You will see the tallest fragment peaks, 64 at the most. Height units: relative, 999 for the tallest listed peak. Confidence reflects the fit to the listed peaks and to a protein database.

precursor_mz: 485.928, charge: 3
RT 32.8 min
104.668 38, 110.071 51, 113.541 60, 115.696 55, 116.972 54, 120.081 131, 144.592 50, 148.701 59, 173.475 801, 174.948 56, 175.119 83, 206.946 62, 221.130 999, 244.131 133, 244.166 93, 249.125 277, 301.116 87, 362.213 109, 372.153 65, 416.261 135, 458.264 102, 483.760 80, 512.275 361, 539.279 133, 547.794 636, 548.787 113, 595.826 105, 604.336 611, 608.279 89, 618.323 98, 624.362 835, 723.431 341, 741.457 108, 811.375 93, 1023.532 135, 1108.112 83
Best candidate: TFLAGNEVHAVAAR
Est. probability: 99%
Next best: n/a
PTMs: none
Molecular formula: C64H102N20O19
Theoretical neutral mass: 1454.7630 Da
Matched intensity: 71%
Bond coverage: 8 of 13
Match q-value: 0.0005
Source protein: Fatty acid synthase subunit beta (fas1, B6K5Y1)
Protein positions: 106-119
Stretches of unproven order: T1-F2, N6-E7, H9-A10, V11-A13
Annotation: 175.119 [y1] | 416.261 [y4] | 624.362 [y6] | 723.431 [y7] | 483.760 [y9 2+] | 1023.532 [y10] | 512.275 [y10 2+] | 547.794 [y11 2+] | 604.336 [y12 2+] | 249.125 [b2] | 362.213 [b3] | 539.279 [y11-NH3 2+] | 595.826 [y12-NH3 2+] | 221.130 [a2] | 301.116 [int GNE] | 372.153 [int AGNE] | 110.071 [imm(H)] | 120.081 [imm(F)]

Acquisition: The sample analysed here came from Schizosaccharomyces japonicus. The study asks which proteins stably or transiently associate with the nuclear poly(A)-binding protein Pab2 in fission yeast Schizosaccharomyces japonicus, as part of work on Pab2's role in centromeric heterochromatin. Biotinylated proteins from a strain expressing Pab2-TurboID were compared with those from the untagged parental strain. Experimental condition: material: vegetative cells; genotype: parental strain (untagged); treatment: no bait (parental control); extract: streptavidin enrichment of biotinylated proteins. Protein digestion was performed with trypsin. Instrument: Orbitrap Fusion, HCD.